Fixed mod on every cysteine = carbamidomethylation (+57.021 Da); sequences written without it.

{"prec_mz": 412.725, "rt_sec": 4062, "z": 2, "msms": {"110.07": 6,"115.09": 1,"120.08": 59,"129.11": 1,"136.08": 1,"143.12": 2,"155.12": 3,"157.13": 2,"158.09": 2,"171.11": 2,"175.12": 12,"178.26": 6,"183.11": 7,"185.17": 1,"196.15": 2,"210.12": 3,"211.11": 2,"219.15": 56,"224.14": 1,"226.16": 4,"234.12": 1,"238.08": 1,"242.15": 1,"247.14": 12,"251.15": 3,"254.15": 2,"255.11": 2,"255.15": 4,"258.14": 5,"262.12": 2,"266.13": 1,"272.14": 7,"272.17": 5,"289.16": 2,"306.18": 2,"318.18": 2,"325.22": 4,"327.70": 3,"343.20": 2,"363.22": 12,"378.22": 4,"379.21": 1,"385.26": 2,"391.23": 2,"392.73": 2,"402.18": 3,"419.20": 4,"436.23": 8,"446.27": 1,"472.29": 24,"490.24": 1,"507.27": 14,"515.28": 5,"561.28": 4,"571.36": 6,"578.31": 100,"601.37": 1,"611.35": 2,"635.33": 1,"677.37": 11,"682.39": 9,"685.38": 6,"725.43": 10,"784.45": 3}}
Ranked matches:
* FVAAFNR 99%
PTMs: none
Chemical formula: C39H57N11O9
Monoisotopic mass: 823.4341 Da
Matched intensity: 64%
Bond coverage: 6 of 6
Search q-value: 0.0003
Protein: Hypothetical conserved protein (RHE_PE00010, Q2K005)
Location: 1764-1770
Observed mass: 823.435 Da
Residues the ladder does not order: none
Assigned peaks: 120.08 -> imm. F, 143.12 -> internal VA-CO, 158.09 -> y1-NH3, 171.11 -> internal VA, 175.12 -> y1, 219.15 -> a2, 234.12 -> internal FN-CO, 242.15 -> internal VAA, 247.14 -> b2, 262.12 -> internal FN, 272.14 -> y2-NH3, 289.16 -> y2, 318.18 -> b3, 419.20 -> y3-NH3, 436.23 -> y3, 490.24 -> y4-NH3, 507.27 -> y4, 561.28 -> y5-NH3, 578.31 -> y5, 677.37 -> y6

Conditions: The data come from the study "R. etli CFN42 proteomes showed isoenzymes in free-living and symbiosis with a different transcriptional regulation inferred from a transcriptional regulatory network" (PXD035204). Sample species: Rhizobium etli CFN 42. Recorded for this sample: strain: CFN42; material: free-living cells; setting: free-living culture; time: 6 h growth; medium: minimal medium with ammonium chloride and succinate. The protease here was trypsin. The mass spectrometer used was LTQ, with HCD as the fragmentation method.